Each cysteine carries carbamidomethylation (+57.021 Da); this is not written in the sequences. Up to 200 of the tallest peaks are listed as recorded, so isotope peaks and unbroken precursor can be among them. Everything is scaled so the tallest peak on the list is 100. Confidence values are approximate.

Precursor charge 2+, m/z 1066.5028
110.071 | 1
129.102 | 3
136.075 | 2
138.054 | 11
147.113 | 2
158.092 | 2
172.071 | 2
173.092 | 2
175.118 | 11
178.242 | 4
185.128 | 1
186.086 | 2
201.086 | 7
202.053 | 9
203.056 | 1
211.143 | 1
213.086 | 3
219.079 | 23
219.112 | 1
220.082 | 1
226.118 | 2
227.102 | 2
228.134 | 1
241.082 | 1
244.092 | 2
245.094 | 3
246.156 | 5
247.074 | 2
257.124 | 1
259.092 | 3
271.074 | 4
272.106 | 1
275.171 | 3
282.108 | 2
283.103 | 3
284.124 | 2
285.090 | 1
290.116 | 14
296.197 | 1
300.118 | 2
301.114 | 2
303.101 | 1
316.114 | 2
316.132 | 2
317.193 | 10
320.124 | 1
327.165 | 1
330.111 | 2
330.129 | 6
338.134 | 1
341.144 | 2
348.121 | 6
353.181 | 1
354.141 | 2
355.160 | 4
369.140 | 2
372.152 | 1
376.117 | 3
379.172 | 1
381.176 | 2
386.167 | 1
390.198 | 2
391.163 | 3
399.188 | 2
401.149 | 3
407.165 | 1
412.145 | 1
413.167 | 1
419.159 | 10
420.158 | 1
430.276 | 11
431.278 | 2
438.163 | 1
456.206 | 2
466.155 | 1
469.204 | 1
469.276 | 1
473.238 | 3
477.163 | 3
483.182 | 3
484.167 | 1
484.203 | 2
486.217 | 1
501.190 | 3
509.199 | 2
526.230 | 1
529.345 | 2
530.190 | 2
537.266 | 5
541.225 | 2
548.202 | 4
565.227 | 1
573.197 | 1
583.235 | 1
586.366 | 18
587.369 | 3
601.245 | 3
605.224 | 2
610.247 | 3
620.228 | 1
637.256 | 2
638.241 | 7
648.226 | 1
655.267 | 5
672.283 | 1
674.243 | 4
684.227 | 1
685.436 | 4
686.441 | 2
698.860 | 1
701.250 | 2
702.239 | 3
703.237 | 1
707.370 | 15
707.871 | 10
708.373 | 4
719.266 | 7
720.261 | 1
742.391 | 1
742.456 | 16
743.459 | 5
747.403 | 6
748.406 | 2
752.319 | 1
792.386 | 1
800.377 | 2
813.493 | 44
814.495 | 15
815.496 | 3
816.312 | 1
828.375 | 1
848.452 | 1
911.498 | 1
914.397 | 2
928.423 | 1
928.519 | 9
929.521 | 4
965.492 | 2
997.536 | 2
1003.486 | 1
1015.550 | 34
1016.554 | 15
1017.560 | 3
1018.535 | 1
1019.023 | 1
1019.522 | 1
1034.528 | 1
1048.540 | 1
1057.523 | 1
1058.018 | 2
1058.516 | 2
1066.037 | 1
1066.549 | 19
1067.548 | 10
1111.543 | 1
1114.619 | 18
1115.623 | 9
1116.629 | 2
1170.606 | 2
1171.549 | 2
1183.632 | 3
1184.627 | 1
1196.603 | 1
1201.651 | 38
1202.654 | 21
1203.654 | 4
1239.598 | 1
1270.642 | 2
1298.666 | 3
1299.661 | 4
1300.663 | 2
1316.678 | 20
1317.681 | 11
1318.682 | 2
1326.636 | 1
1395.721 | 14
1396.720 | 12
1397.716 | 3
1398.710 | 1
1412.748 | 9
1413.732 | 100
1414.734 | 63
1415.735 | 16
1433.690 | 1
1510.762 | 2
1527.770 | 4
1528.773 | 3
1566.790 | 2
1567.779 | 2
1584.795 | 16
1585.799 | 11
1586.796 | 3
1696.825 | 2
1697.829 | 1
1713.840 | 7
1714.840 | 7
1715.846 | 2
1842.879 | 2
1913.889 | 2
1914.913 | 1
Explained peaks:
175.118,y1
246.156,y2
317.193,y3
430.276,y4
529.345,y5
586.366,y6
685.436,y7
742.456,y8
813.493,y9
928.519,y10
1015.550,y11
1114.619,y12
1201.651,y13
1316.678,y14
1413.732,y15
707.370,y15^2
1527.770,y16
1584.795,y17
1713.840,y18
1842.879,y19
219.079,b2
290.116,b3
419.159,b4
548.202,b5
605.224,b6
719.266,b7
816.312,b8
158.092,y1-17
911.498,y10-17
997.536,y11-18
1183.632,y13-18
1298.666,y14-18
1299.661,y14-17
1395.721,y15-18
698.860,y15-17^2
1566.790,y17-18
1696.825,y18-17
226.118,b3-64
272.106,b3-18
355.160,b4-64
401.149,b4-18
484.203,b5-64
530.190,b5-18
541.225,b6-64
655.267,b7-64
701.250,b7-18
702.239,b7-17
752.319,b8-64
391.163,a4
172.071,internal GN
173.092,internal AE-28
185.128,internal LA
201.086,internal AE
213.086,internal PN[+0.9840]
228.134,internal AGV
241.082,internal EE-18
244.092,internal DAG
259.092,internal EE
282.108,internal PN[+0.9840]S-18
283.103,internal EGN-18
300.118,internal PN[+0.9840]S
301.114,internal EGN
316.114,internal EEG
330.111,internal M[+15.9949]AE-18
330.129,internal AEE
348.121,internal M[+15.9949]AE
399.188,internal PN[+0.9840]SV
477.163,internal M[+15.9949]AEE
486.217,internal PN[+0.9840]SVS
601.245,internal PN[+0.9840]SVSD
220.082,b2 isotope
420.158,b4 isotope
431.278,y4 isotope
587.369,y6 isotope
686.441,y7 isotope
703.237,b7-17 isotope
707.871,y15^2 isotope
708.373,y15^2 2nd isotope
743.459,y8 isotope
814.495,y9 isotope
815.496,y9 2nd isotope
929.521,y10 isotope
1016.554,y11 isotope
1017.560,y11 2nd isotope
1115.623,y12 isotope
1116.629,y12 2nd isotope
1184.627,y13-18 isotope
1202.654,y13 isotope
1203.654,y13 2nd isotope
1300.663,y14-17 isotope
1317.681,y14 isotope
1318.682,y14 2nd isotope
1396.720,y15-18 isotope
1397.716,y15-18 2nd isotope
1398.710,y15-18 3rd isotope
1414.734,y15 isotope
1415.735,y15 2nd isotope
1528.773,y16 isotope
1585.799,y17 isotope
1586.796,y17 2nd isotope
1697.829,y18-17 isotope
1714.840,y18 isotope
1715.846,y18 2nd isotope
ID: AM[+15.9949]AEEGNPN[+0.9840]SVSDAGVGVLAAR (very high, 99%)
Molecular formula: C86H142N26O35S
Theoretical neutral mass: 2130.9852 Da
Precursor mass error: +2.8 ppm
Intensity explained: 78%
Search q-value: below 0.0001
Measured neutral mass: 2130.991 Da
Residues whose order the peaks leave open: A1-M2

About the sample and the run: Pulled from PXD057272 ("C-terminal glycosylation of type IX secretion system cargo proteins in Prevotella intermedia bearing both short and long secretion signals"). The sample was obtained from Prevotella intermedia ATCC 25611 = DSM 20706. The sample: strain: ATCC 25611; medium: brain-heart infusion and tryptic soy broth with hemin, vitamin K and cysteine; time: 24 h growth. Enzymatic digestion was performed using trypsin. Measurements were performed with Orbitrap Fusion Lumos as the instrument.